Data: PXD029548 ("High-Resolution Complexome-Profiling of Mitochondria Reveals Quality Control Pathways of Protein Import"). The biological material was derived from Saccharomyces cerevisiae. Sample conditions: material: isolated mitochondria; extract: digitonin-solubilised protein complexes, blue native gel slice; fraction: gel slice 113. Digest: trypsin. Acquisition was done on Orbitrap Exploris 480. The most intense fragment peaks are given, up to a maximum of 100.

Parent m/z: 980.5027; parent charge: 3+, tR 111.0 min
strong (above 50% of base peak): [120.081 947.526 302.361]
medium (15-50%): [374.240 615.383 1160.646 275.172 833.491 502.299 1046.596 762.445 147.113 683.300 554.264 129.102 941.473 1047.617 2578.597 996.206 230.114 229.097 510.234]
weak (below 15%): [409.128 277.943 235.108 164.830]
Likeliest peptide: GATLNNEQITTVDFFQNVNAFLQVGAK (90%)
PTMs: none | Monoisotopic mass: 2938.4825 Da | Matched intensity: 74% | Bonds covered: 12 of 26 | From protein: Non-selective voltage-gated ion channel 1 (POR1, P04840) | Position in protein: 179-205 | Protein's organism: Saccharomyces cerevisiae | Measured neutral mass: 2938.486 Da | Peptide ends: one end was not made by the enzyme | Order not fixed by the main ion series: G1-T3, L4-I9, T10-Q16, G25-A26
Ion assignments: 120.08 immonium F; 129.10 y1-H2O; 147.11 y1; 230.11 b3; 275.17 y3; 374.24 y4; 502.30 y5; 554.26 b6-NH3; 615.38 y6; 683.30 b7-NH3; 762.45 y7; 833.49 y8; 941.47 b9; 947.53 y9; 1046.60 y10; 1160.65 y11